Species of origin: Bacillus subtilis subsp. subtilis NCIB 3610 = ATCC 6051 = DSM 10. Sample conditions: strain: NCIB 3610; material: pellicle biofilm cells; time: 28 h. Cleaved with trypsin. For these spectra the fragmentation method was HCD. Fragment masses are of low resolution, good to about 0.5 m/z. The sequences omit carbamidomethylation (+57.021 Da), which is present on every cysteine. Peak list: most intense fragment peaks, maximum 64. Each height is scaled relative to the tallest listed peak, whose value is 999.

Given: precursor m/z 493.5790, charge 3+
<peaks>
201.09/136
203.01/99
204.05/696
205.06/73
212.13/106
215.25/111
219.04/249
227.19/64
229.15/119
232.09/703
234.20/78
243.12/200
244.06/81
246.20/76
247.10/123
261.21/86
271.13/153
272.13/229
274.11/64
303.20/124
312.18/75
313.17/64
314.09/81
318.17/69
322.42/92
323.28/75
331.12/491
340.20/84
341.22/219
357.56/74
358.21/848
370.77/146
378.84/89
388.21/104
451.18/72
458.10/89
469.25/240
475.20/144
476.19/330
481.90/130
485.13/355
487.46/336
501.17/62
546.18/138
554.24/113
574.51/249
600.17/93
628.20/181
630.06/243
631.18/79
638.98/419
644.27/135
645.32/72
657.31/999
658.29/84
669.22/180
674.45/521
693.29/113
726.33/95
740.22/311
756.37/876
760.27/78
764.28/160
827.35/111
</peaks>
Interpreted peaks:
- 358.21: b6^2+
- 674.45: y11^2+
- 638.98: y10^2+
- 574.51: y9^2+
- 764.28: y6
- 475.20: y3
- 546.18: y4
- 481.90: y7^2+
- 693.29: y5
- 203.01: b2
- 314.09: b3-H2O
Sequences that fit:
1) MAEANK[+70.0419]AFAHYR, probability 90%
Molecular formula: C66H99N19O18S | Calculated monoisotopic mass: 1477.7136 Da | Source protein: Small ribosomal subunit protein uS7 (rpsG, P21469) | Position in protein: 144-155 | Protein's organism: Bacillus subtilis